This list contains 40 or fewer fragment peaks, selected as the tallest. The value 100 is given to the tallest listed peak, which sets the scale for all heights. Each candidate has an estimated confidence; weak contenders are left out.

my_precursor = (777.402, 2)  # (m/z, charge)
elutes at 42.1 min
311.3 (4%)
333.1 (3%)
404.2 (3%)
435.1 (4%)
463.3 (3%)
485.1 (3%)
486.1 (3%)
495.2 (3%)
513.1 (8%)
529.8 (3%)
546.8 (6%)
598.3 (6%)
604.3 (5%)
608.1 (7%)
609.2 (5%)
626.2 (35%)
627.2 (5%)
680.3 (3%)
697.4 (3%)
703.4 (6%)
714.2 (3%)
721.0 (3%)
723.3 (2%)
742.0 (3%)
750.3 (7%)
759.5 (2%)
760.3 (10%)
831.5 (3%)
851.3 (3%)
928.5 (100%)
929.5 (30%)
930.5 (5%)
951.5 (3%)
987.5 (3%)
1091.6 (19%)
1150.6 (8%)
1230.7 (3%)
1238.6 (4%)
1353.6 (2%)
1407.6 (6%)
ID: MIPGNPSPGADLAVSK (0.90)
Backbone bonds with an ion: 7 of 15
Protein: Putative gastric cancer-related gene 224 protein (GCRG224, Q8WZA8)
Protein positions: 1-16
Measured neutral mass: 1552.789 Da
What each peak is: 333.1 is y3, 404.2 is y4, 495.2 is b5-H2O, 513.1 is b5, 680.3 is b7-NH3, 697.4 is b7, 703.4 is y7, 760.3 is y8, 851.3 is b9, 1150.6 is b12, 1407.6 is b15

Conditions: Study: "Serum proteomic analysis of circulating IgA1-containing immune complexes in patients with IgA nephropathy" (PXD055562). Taxonomy: Homo sapiens. The protease here was trypsin. For these measurements the instrument was LTQ Orbitrap Velos. Expect fragment mass errors of up to 0.5 m/z.